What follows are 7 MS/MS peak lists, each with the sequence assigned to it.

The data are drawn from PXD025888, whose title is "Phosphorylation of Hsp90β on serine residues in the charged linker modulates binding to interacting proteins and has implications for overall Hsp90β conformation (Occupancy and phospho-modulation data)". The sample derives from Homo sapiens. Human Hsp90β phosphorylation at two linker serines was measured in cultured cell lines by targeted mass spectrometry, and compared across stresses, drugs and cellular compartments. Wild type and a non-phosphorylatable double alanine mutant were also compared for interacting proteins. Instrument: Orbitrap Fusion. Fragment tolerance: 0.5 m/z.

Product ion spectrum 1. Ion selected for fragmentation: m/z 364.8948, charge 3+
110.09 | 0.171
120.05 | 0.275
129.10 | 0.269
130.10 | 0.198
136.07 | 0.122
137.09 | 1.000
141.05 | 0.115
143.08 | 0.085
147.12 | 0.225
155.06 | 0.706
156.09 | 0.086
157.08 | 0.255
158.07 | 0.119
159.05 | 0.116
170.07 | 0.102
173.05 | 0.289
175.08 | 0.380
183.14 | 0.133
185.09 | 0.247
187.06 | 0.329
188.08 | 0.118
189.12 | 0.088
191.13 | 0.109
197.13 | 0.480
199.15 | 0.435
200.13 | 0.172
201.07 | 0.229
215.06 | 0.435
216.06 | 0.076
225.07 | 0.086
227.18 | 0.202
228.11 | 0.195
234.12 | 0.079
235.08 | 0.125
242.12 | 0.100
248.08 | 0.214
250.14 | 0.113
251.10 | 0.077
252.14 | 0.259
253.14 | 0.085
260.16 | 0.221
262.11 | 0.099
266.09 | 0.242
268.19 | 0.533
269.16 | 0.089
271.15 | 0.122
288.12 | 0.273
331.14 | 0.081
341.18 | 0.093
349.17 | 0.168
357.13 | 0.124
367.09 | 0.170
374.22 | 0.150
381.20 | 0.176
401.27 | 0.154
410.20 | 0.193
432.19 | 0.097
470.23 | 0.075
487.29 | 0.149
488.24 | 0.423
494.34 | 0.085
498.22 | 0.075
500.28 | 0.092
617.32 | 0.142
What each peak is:
137.09  y1-H2O
155.06  y1
248.08  b2-H2O or y4²⁺
266.09  b2
268.19  y2
349.17  b3-H2O
367.09  b3
381.20  y3
494.34  y4
498.22  b4
Assignment: K[+8.0142]ETMTLILK[+8.0142] - near certain
Mods: a heavy SILAC label on K1 and a heavy SILAC label on K9; Monoisotopic mass: 1091.6595 Da; Intensity explained: 26%; Protein: Ribosomal protein S6 kinase alpha-1 (RPS6KA1, Q15418)

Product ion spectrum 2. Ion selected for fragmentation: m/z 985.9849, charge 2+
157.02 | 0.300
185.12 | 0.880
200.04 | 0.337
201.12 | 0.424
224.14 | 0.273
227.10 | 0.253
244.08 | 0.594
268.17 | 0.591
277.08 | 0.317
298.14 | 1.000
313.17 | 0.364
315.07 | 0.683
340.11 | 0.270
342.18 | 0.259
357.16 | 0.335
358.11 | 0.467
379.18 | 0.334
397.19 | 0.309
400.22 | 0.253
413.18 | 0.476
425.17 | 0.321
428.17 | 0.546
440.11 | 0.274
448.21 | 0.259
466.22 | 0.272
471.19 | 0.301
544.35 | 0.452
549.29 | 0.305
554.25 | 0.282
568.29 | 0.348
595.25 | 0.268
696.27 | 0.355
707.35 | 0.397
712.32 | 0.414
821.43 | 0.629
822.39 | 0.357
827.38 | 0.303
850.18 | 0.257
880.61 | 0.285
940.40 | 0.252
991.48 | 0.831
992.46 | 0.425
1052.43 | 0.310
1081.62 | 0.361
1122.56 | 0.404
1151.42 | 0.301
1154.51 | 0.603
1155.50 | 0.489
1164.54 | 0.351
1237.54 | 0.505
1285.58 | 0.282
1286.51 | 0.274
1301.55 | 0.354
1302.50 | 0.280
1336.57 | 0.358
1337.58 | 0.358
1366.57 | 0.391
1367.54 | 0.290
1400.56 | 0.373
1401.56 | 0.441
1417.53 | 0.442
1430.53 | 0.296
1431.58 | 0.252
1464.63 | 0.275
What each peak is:
157.02  a2
185.12  b2
268.17  y2
313.17  b3
397.19  y3
400.22  a4
428.17  b4
544.35  y4
707.35  y5
821.43  y6
822.39  y6 13C
991.48  y8
992.46  y8 13C
1154.51  y9
1155.50  y9 13C
1301.55  y10
1302.50  y10 13C
1430.53  y11
1431.58  y11 13C
Assignment: IAQDLEM[+15.9949]YGINYFEIK[+8.0142] - near certain
Mods: oxidation on M7 and a heavy SILAC label on K16; Monoisotopic mass: 1969.9587 Da; Intensity explained: 35%; Protein: Ezrin (EZR, P15311)

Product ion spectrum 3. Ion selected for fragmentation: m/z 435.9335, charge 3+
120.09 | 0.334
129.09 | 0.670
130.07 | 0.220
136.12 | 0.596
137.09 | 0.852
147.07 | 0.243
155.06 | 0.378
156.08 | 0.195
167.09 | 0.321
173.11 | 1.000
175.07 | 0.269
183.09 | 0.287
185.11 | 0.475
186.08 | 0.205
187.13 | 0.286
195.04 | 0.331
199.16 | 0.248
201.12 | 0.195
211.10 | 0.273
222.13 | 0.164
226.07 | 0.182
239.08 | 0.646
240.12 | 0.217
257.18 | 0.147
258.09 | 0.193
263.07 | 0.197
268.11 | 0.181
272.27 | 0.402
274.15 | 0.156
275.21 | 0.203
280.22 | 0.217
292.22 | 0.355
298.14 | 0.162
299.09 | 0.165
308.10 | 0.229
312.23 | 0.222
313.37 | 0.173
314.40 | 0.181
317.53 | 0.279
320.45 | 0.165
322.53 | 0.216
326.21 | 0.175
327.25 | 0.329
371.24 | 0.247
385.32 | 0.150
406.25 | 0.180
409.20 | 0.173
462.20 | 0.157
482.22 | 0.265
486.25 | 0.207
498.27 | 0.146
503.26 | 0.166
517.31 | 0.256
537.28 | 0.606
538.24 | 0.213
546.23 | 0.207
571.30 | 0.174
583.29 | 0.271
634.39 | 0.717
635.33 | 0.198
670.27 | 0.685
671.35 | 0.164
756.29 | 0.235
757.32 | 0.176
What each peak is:
120.09  b2²⁺
137.09  y1-H2O
155.06  y1
211.10  a2
226.07  y2
239.08  b2
280.22  b5²⁺
298.14  a3
308.10  b3-H2O
326.21  b3
327.25  y3
385.32  b7²⁺
462.20  b4
537.28  y5
538.24  y5 13C
634.39  y6
635.33  y6 13C
Assignment: THSK[+8.0142]PLPPLTAK[+8.0142] - near certain
Mods: a heavy SILAC label on K4 and a heavy SILAC label on K12; Monoisotopic mass: 1304.7787 Da; Intensity explained: 31%; Protein: Inner nuclear membrane protein Man1 (LEMD3, Q9Y2U8)

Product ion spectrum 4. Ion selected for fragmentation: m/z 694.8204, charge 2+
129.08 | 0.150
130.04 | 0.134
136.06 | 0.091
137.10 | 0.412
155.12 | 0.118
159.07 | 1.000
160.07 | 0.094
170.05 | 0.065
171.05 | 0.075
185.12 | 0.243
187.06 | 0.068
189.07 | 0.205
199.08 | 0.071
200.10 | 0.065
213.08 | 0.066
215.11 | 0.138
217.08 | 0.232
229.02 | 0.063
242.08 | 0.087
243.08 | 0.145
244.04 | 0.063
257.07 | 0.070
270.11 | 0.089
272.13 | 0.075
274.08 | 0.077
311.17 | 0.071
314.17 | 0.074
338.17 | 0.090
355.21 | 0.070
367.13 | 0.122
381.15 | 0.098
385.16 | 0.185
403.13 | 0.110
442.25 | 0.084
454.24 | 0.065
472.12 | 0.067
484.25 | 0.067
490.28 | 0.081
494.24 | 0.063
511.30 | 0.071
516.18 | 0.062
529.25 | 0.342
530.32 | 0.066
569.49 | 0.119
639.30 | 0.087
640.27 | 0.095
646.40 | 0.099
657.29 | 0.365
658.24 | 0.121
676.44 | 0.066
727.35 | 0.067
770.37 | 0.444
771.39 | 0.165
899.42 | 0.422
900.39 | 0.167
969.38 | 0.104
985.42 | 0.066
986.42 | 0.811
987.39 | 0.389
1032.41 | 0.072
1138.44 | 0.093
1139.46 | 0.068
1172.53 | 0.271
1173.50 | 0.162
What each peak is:
159.07  immonium W
185.12  y1
189.07  a2
199.08  b2-H2O
217.08  b2
314.17  y2
385.16  b3-H2O
403.13  b3
442.25  y3
472.12  b4-H2O
490.28  b4
511.30  y4-H2O
529.25  y4
530.32  y4 13C
639.30  y5-H2O
640.27  y5-NH3
657.29  y5
658.24  y5 13C
770.37  y6
771.39  y6 13C
899.42  y7
900.39  y7 13C
969.38  y8-NH3
986.42  y8
987.39  y8 13C
1172.53  y9
1173.50  y9 13C
Assignment: SEWSELQSQER[+10.0083] - near certain
Mods: a heavy SILAC label on R11; Monoisotopic mass: 1387.6243 Da; Intensity explained: 65%; Protein: Tyrosine-protein phosphatase non-receptor type 12 (PTPN12, Q05209)

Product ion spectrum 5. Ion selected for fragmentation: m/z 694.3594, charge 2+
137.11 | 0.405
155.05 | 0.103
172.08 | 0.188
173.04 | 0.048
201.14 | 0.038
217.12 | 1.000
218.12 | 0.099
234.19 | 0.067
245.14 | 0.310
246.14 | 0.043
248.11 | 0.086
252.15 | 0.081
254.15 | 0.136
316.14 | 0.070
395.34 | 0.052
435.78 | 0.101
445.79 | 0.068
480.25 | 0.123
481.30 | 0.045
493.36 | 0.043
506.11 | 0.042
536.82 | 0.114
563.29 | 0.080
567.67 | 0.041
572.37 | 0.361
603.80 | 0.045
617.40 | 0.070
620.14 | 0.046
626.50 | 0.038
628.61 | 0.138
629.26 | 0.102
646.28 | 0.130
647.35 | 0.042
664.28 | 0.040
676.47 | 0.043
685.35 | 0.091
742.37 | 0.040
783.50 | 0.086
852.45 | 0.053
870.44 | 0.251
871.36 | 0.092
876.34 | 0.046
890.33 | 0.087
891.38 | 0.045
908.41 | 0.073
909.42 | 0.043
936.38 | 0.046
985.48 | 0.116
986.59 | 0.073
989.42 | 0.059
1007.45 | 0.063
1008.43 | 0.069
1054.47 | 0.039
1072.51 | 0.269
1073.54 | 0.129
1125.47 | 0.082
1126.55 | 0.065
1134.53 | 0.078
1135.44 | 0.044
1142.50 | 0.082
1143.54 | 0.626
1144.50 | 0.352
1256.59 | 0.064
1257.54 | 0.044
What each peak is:
137.11  y1-H2O
155.05  y1
217.12  a2
245.14  b2
254.15  y2
316.14  b3
435.78  y7²⁺
480.25  y4
481.30  y4 13C
493.36  y8²⁺
536.82  y9²⁺
563.29  y10-H2O²⁺
572.37  y10²⁺
629.26  y5-NH3 or y11²⁺
646.28  y5
647.35  y5 13C
685.35  parent-H2O²⁺
742.37  b7
783.50  y6
852.45  y7-H2O
870.44  y7
871.36  y7 13C
890.33  b8-H2O
908.41  b8
909.42  b8 13C
985.48  y8
986.59  y8 13C
1054.47  y9-H2O
1072.51  y9
1073.54  y9 13C
1125.47  y10-H2O
1134.53  b10
1135.44  b10 13C
1143.54  y10
1144.50  y10 13C
1256.59  y11
1257.54  y11 13C
Assignment: MIASDSHR[+10.0083]PEVK[+8.0142] - near certain
Mods: a heavy SILAC label on R8 and a heavy SILAC label on K12; Monoisotopic mass: 1386.7045 Da; Intensity explained: 77%; Protein: Bcl-2-associated transcription factor 1 (BCLAF1, Q9NYF8)

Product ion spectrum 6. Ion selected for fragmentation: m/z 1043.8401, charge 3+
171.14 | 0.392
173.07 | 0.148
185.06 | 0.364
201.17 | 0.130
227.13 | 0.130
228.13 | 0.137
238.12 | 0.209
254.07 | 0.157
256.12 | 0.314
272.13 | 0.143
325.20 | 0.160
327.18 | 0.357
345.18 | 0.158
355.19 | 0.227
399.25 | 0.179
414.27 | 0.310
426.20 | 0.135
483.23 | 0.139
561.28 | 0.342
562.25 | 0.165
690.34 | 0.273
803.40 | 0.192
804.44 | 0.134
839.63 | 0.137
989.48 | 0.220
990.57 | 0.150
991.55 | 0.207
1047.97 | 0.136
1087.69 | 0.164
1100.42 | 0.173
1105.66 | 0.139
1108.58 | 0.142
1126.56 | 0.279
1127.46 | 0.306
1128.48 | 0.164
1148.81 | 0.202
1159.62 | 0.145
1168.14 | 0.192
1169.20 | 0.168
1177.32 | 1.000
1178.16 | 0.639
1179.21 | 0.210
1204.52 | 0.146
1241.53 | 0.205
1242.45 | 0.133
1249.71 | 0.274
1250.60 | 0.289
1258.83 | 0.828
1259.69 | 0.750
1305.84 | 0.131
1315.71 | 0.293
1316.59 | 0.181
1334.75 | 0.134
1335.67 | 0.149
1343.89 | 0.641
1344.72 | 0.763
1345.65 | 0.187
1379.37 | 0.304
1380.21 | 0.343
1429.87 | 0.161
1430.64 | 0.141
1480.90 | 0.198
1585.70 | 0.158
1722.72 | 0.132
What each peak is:
171.14  b2
238.12  y2-H2O
254.07  b3-H2O
256.12  y2
272.13  b3
327.18  y3
345.18  a4
355.19  b4-H2O
414.27  y4
426.20  b5-H2O
483.23  b6-H2O
561.28  y5
562.25  y5 13C
690.34  y6
803.40  y7
839.63  y21³⁺
989.48  y8
990.57  y8 13C
991.55  y16²⁺
1047.97  y17²⁺
1108.58  y9-H2O
1126.56  y9
1148.81  y19²⁺
1168.14  y20-H2O²⁺
1177.32  y20²⁺
1241.53  y10
1242.45  y10 13C
1249.71  y21-H2O²⁺
1258.83  y21²⁺
1334.75  y23-H2O²⁺
1343.89  y23²⁺
1379.37  y24²⁺
1429.87  y25²⁺
Assignment: VATTAGLYGSNLMEHTEIDHWLEFSATK[+8.0142] - near certain
Mods: a heavy SILAC label on K28; Monoisotopic mass: 3128.5004 Da; Intensity explained: 55%; Protein: Bifunctional glutamate/proline--tRNA ligase (EPRS1, P07814)

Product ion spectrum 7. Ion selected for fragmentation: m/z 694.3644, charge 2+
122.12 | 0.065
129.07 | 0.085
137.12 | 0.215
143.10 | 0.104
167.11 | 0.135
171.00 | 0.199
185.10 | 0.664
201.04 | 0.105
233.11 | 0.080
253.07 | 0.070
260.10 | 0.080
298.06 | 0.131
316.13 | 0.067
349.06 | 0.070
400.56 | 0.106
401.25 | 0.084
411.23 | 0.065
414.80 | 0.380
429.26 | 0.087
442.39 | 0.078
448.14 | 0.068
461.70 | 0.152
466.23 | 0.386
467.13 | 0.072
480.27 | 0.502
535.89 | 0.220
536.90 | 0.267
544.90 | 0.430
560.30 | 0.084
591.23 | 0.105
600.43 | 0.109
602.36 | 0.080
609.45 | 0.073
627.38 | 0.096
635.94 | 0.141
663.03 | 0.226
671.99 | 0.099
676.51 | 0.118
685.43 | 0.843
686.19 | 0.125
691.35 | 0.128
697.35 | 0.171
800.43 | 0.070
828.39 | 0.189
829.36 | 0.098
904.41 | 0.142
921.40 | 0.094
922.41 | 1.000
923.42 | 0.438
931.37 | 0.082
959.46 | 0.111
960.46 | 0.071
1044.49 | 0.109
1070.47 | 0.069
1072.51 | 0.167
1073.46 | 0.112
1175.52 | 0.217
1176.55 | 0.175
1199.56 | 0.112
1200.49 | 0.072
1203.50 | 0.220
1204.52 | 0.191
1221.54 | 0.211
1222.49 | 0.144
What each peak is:
143.10  a2
167.11  y1-H2O
171.00  b2
185.10  y1
298.06  y2-H2O
316.13  y2
349.06  y5²⁺
411.23  y3-H2O
414.80  b7²⁺
429.26  y3
448.14  b4-H2O
461.70  y7²⁺
466.23  b4
467.13  b4 13C
480.27  b8²⁺
536.90  b9²⁺
544.90  y8²⁺
560.30  y4
600.43  y9-H2O²⁺
602.36  b10²⁺
609.45  y9²⁺
635.94  y10-H2O²⁺
685.43  parent-H2O²⁺
691.35  b6
697.35  y5
800.43  a7
828.39  b7
829.36  b7 13C
904.41  y7-H2O
922.41  y7
923.42  y7 13C
959.46  b8
960.46  b8 13C
1044.49  a9
1070.47  y8-H2O
1072.51  b9
1073.46  b9 13C
1175.52  a10
1199.56  y9-H2O
1203.50  b10
1204.52  b10 13C
Assignment: VAER[+10.0083]PQHMLMR[+10.0083] - near certain
Mods: a heavy SILAC label on R4 and a heavy SILAC label on R11; Monoisotopic mass: 1386.7127 Da; Intensity explained: 76%; Protein: Ribonucleoside-diphosphate reductase large subunit (RRM1, P23921)